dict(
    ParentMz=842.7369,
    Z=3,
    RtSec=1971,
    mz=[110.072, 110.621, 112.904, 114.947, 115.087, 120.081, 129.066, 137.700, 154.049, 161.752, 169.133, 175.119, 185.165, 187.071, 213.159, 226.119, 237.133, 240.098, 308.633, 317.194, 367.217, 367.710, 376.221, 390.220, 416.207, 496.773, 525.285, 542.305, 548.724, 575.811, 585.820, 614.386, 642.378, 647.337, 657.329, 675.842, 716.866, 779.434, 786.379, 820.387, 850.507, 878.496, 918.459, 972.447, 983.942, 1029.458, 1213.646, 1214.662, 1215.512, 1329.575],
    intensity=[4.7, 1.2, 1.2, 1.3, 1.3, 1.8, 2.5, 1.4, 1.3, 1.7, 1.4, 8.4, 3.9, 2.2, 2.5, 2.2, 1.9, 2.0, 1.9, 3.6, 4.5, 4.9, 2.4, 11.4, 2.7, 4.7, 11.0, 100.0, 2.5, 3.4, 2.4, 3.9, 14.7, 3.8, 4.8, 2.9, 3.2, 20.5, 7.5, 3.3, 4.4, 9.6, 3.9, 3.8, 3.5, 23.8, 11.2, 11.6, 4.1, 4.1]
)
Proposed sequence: QMRILHVNGFNGEGGEEDPQAAR with an M+1 precursor
Assignment confidence: fairly high
Matched intensity: 77% | Backbone bonds with an ion: 15 of 22 | From protein: Guanine nucleotide-binding protein G(s) subunit alpha isoforms short (GNAS, P63092) | Location: 59-81
Peak labels:
110.07,Imm-H
120.08,Imm-F
175.12,y1
187.07,internal GE
226.12,internal PQ
237.13,internal HV
317.19,y3
390.22,b6(2+)
416.21,b3
496.77,b8(2+)
525.29,b9(2+)
542.31,y5
642.38,b5
647.34,b11-17(2+)
657.33,y6
675.84,b12-17(2+)
779.43,b6
786.38,y7
850.51,a7
878.50,b7
972.45,y9
983.94,b18-17(2+)
1029.46,y10
1215.51,y12
1329.58,y13

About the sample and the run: The sample originates from Homo sapiens. Peptides were generated by digestion with trypsin. MS/MS fragmentation: HCD.